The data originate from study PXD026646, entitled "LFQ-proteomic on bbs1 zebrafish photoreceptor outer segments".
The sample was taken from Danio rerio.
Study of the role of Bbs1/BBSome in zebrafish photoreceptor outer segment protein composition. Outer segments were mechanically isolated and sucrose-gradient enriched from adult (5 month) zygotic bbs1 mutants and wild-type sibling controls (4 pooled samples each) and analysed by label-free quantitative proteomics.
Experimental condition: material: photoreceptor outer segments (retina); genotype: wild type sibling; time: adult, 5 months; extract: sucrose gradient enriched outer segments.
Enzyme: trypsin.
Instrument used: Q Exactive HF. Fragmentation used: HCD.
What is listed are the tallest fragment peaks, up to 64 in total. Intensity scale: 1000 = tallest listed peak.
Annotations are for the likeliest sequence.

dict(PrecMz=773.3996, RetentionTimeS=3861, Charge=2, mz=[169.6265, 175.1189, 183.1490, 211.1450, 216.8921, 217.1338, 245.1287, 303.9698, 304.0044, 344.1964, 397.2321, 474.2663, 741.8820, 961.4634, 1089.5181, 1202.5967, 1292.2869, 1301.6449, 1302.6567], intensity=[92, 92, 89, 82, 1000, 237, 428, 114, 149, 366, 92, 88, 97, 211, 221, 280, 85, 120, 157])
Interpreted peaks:
175.1189 → y1
217.1338 → a2
245.1287 → b2
344.1964 → b3
474.2663 → y4
961.4634 → y8
1089.5181 → y9
1202.5967 → y10
Top hit: PFVLQEQTEAIDR
P(correct): 0.99
Runners-up: nothing close
Mods: none | Calculated mass: 1544.7835 Da | Cleavages seen: 6 of 12 | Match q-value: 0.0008 | Protein: 3-hydroxyisobutyryl-CoA hydrolase, mitochondrial (hibch, Q58EB4) | Protein's organism: Danio rerio | Order not fixed by the main ion series: P1-F2, E6-E9, A10-D12